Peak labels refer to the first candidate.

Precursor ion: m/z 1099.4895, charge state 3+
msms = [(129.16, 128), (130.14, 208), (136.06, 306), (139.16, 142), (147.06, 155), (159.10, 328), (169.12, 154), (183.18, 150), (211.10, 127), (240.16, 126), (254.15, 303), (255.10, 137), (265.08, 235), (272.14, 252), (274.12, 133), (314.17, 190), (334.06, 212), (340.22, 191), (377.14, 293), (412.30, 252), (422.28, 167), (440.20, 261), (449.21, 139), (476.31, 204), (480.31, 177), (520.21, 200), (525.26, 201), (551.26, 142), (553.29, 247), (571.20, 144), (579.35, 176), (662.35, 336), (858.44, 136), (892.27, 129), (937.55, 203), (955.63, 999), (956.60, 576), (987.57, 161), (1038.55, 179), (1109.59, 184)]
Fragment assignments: nothing assigned
Plausible peptides: not identified

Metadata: Sample from Mus musculus. Note that the instrument was Orbitrap Fusion Lumos. Fragment m/z values are accurate only to about 0.5.